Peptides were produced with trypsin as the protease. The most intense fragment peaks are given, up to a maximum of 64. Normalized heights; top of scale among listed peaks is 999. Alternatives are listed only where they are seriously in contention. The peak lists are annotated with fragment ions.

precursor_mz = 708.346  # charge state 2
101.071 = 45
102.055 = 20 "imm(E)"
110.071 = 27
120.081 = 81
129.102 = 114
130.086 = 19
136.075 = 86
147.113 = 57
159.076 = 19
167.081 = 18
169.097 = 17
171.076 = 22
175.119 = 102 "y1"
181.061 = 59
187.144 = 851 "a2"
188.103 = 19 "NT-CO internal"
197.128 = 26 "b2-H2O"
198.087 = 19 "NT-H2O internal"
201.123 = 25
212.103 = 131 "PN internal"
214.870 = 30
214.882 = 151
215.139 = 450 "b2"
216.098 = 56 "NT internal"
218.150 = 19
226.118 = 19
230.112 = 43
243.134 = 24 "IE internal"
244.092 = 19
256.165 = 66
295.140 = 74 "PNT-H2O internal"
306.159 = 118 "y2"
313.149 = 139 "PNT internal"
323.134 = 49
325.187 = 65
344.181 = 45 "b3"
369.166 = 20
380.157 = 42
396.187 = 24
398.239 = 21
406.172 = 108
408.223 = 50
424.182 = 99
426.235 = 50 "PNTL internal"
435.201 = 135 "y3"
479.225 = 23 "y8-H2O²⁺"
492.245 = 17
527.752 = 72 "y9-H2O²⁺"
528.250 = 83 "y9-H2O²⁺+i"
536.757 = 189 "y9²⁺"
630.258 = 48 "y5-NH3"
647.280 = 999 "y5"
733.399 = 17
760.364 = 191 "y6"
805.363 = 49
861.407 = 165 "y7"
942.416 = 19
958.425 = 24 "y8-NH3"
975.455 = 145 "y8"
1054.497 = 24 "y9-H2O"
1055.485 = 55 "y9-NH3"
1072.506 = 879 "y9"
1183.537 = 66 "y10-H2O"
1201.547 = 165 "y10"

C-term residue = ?
It is arginine (R).

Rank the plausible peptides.
TIEPNTLPDEMR, 99%

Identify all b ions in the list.
b2 and b3.

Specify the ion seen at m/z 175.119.
The peak at m/z 175.119 comes from y1, that is, the last residue (R), charge 1+.

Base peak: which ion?
m/z 647.280: y5, the last 5 residues (PDEMR), charge 1+.